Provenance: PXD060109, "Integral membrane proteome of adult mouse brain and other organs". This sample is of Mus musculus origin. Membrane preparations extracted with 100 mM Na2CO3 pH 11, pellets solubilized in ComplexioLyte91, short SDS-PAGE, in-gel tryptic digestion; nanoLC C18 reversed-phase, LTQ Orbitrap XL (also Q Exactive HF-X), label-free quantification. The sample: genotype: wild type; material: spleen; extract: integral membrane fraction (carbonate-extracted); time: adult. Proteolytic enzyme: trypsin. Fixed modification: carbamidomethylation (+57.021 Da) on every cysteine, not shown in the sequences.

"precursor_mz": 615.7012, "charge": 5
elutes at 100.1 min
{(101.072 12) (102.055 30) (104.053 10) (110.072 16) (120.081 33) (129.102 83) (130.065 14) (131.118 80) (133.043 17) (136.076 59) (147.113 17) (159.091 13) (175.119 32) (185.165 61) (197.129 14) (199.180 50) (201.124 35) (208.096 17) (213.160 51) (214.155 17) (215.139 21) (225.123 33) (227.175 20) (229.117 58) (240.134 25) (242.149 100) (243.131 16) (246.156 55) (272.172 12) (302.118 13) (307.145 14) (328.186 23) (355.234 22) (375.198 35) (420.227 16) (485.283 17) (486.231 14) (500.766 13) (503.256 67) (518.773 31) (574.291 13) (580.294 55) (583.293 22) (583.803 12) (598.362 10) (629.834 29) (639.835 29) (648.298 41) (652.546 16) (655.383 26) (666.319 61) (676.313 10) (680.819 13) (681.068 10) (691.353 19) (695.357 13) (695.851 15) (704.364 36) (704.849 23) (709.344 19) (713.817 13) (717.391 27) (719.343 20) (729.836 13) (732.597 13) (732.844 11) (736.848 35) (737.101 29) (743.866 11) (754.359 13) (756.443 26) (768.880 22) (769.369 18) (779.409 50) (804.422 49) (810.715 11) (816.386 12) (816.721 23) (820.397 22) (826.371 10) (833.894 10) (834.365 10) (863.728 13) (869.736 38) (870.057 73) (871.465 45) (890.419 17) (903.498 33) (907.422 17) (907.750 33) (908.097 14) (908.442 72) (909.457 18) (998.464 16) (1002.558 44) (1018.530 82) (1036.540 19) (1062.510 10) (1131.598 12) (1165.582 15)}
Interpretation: LQLLCGEHKSENEEELEKELYQEAR
Confidence in the match: firm
Also possible: none found
PTMs: only the fixed ones | Bond coverage: 21 of 24 | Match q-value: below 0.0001 | Protein: Metaxin-1 (Mtx1, P47802) | Organism: Mus musculus | Neutral mass: 3073.470 Da
Peak labels: {"immonium Q": 101.07, "immonium E": 102.06, "immonium H": 110.07, "immonium C(cam)": 133.04, "immonium Y": 136.08, "y1": 175.12, "internal LL-CO": 199.18, "a2": 214.16, "b2-NH3": 225.12, "internal LL": 227.18, "b2": 242.15, "y4-H2O 2+": 243.13, "y2": 246.16, "b3": 355.23, "y3": 375.20, "y4-NH3": 486.23, "y4": 503.26, "y8 2+": 518.77, "y9-H2O 2+": 574.29, "y9 2+": 583.29, "b10 2+": 583.80, "y10 2+": 639.84, "y5": 666.32, "y11-H2O 2+": 695.36, "y11-NH3 2+": 695.85, "y11 2+": 704.36, "y18 3+": 754.36, "y12 2+": 768.88, "parent 4+": 769.37, "y6": 779.41, "y20 3+": 816.39, "y20 3+ isotope": 816.72, "y21 3+": 869.74, "y14 2+": 890.42, "y22 3+": 907.42, "y22 3+ isotope": 907.75, "y7": 908.44, "y16 2+": 998.46, "y8-H2O": 1018.53, "y8": 1036.54, "y17 2+": 1062.51, "y9": 1165.58}
Probably co-isolated: VLFDTGLVNPR, 2+, precursor 615.85. Ions: b2 213.16, y2 272.17, y4 485.28, y5 598.36, y6 655.38, y8 871.47